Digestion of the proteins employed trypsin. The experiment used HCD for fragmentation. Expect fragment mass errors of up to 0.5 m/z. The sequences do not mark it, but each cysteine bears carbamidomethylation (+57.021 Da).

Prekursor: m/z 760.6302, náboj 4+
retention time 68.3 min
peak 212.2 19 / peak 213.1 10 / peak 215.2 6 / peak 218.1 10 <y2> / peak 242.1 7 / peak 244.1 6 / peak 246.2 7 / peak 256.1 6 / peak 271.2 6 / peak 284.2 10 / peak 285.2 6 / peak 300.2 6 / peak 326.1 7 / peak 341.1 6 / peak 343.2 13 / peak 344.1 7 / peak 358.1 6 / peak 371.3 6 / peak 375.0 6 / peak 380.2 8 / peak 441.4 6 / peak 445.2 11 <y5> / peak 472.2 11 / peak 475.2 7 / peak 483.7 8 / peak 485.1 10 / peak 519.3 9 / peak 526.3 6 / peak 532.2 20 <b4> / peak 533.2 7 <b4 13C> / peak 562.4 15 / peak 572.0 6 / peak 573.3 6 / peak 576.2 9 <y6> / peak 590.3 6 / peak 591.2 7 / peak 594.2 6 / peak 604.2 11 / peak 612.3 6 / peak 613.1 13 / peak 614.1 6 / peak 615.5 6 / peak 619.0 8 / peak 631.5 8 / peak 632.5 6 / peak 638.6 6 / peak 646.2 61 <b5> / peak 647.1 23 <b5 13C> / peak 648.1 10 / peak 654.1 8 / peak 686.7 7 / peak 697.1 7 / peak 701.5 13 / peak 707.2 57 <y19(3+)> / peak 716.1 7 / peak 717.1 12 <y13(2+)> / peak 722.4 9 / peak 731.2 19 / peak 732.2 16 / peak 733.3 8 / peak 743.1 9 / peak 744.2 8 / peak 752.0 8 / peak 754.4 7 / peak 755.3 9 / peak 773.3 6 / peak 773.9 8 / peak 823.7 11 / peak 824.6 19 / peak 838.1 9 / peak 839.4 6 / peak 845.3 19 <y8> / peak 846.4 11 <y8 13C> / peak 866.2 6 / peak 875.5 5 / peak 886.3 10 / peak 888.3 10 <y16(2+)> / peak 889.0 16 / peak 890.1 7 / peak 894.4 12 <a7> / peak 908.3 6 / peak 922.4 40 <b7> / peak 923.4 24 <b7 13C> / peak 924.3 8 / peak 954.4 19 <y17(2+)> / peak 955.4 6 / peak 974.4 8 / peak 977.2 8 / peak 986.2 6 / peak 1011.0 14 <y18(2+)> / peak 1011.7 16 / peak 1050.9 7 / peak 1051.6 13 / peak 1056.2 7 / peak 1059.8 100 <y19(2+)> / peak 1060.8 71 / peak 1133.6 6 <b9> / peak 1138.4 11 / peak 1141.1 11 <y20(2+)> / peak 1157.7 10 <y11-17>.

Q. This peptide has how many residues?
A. It has 26 residues.

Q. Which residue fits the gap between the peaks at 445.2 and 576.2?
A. A residue mass of 131.0, that of methionine (M), matches the observed gap of 131.0.

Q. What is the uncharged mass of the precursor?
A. Neutral mass = 4 × (m/z − 1.00728) = 3038.492 Da.

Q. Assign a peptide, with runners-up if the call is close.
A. RYPDNIYPNMETLEELTDRLMGGLAK, almost certain

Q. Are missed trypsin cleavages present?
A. n = 2; after R1 and R19.

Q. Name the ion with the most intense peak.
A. That peak, m/z 1059.8, is y19(2+): the last 19 residues (PNMETLEELTDRLMGGLAK), charge 2+.

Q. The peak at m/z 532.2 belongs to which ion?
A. m/z 532.2 is b4: the first 4 residues (RYPD), charge 1+.

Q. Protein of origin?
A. Uncharacterized phosphatase PhoE (phoE, O07617), residues 99 to 124.